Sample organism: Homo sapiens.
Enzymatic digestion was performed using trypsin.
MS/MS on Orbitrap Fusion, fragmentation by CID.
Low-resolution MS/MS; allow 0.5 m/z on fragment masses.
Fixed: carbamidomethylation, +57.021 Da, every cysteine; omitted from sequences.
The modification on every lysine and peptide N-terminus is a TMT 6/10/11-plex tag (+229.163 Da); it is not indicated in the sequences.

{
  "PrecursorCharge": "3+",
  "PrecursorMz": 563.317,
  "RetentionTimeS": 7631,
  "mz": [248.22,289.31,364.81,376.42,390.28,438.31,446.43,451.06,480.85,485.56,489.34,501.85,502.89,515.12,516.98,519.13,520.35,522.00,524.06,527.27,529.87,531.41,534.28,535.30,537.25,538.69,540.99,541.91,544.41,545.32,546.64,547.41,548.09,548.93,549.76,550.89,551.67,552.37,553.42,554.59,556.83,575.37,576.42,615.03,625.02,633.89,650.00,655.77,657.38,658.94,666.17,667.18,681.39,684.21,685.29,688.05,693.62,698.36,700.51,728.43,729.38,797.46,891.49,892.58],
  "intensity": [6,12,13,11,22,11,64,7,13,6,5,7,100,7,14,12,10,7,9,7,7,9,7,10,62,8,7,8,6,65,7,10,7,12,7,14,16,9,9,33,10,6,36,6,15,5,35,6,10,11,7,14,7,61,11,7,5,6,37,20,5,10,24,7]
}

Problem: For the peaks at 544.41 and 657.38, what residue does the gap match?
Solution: Observed difference: 112.97. Matching residue: leucine or isoleucine (L/I). Residue mass: 113.08.

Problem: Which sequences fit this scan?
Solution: AVGSIAYLFFTNR
Estimated probability: 99%
Other contenders: none

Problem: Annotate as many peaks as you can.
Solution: 289.31: y2; 364.81: b6²⁺; 390.28: y3; 446.43: b7²⁺; 480.85: y7²⁺; 502.89: b8²⁺; 537.25: y4; 544.41: b4; 576.42: b9²⁺; 650.00: b10²⁺; 657.38: b5; 684.21: y5; 685.29: y5 M+1; 700.51: b11²⁺; 728.43: b6; 729.38: b6 M+1; 797.46: y6; 891.49: b7; 892.58: b7 M+1

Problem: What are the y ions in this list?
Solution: y2, y3, y4, y5, y6 and y7.